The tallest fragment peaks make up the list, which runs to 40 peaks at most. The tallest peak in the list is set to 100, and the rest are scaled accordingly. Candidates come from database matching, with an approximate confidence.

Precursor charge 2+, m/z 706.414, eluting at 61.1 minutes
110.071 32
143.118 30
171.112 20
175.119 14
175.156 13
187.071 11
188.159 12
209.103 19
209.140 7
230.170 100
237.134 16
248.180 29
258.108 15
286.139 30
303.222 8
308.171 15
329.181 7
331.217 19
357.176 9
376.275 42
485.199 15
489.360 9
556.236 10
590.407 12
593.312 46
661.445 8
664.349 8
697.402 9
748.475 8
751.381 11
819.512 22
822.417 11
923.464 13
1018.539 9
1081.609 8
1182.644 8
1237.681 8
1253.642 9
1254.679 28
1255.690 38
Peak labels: 376.275 is y(1) | 489.360 is y(2) | 590.407 is y(3) | 661.445 is y(4) | 748.475 is y(5) | 819.512 is y(6) | 1081.609 is y(8) | 331.217 is b(1) | 593.312 is b(3) | 664.349 is b(4) | 751.381 is b(5) | 822.417 is b(6) | 923.464 is b(7) | 1018.539 is b(8)-H2O | 303.222 is a(1) | 697.402 is parent-H2O++ | 230.170 is intact tag
Candidate sequences:
1. (+229.16)-TFDASATIK(+229.16) | 99%
PTMs: a TMT 6/10/11-plex tag on the N-terminus and a TMT 6/10/11-plex tag on K9; Molecular formula: C58[13C]8H108N12[15N]2O19; Bonds covered: 7 of 8; Measured neutral mass: 1410.813 Da

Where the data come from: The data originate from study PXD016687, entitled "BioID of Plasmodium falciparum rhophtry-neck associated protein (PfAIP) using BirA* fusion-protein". The specimen is from Plasmodium falciparum. The study characterises the rhoptry protein ARO and its interacting protein AIP in Plasmodium falciparum and their role in red blood cell invasion. Proximity biotinylation (DiQ-BioID) was used: parasites expressing PfAIP-2xFKBP-GFP and a mCherry-FRB-BirA* ligase were split into rapalog-treated and untreated cultures, biotinylated proteins were enriched and compared by TMT labelling. Sample details: material: schizont-infected erythrocytes; genotype: PfAIP-2xFKBP-GFP with mCherry-FRB-BirA* ligase; extract: streptavidin enrichment of biotinylated proteins; method: TMT labelling, nanoLC-MS/MS Q Exactive Plus, positive DDA; mixed samples: rapalog-treated and untreated. Cleaved with trypsin.